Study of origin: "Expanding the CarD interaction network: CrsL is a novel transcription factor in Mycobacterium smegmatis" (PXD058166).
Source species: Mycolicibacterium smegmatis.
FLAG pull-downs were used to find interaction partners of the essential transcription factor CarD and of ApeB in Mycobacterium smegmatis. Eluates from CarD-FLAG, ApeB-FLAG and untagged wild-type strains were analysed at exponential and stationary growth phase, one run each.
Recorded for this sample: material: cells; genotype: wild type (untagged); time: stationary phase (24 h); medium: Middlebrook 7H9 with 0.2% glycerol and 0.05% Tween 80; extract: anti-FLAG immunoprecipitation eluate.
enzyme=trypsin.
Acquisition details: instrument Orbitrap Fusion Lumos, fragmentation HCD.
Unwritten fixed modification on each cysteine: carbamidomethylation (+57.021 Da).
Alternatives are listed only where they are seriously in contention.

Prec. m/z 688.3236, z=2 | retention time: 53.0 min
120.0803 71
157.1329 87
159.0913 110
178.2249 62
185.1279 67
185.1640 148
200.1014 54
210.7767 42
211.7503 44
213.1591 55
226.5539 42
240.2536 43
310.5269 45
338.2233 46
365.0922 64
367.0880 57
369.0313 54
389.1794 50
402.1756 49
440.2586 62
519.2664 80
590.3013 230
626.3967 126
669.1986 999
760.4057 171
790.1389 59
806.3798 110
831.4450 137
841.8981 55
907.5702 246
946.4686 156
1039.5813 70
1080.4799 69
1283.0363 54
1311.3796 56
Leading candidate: GADWDAAVAAWSR (confidence 0.90)
PTMs: none; Chemical formula: C61H86N18O19; Calculated mass: 1374.6317 Da; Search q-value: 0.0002; Protein's organism: Mycolicibacterium smegmatis; Order taken from the database: G1-W4, A7-V8, A10-R13
Ion assignments: 159.0913 -> immonium W, 519.2664 -> y4, 590.3013 -> y5, 760.4057 -> y7, 831.4450 -> y8, 946.4686 -> y9